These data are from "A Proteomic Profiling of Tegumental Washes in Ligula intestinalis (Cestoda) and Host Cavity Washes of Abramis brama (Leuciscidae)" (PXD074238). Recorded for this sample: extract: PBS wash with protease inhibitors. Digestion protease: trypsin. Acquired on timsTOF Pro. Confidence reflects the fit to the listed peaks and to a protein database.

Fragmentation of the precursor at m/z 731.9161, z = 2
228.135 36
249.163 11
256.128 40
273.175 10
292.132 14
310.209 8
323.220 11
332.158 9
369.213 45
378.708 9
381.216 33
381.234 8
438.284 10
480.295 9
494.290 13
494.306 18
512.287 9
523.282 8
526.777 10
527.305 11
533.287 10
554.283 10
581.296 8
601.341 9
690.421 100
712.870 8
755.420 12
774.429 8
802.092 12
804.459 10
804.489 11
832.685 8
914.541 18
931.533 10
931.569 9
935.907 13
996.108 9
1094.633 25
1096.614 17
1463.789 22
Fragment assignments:
381.216 y3
494.290 y4
690.421 y6
931.569 y8
1094.633 y9
256.128 b2
369.213 b3
914.541 y8-NH3
755.420 b6-H2O
228.135 a2
292.132 internal YQ
Best candidate: (fo)-NLIYQLPVIFSK
Match confidence: probable
Chemical formula: C71H111N15O18 | Precursor error: -3.8 ppm | Share of listed intensity explained: 53% | Bond coverage: 6 of 11 | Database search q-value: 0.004 | Observed mass: 1461.818 Da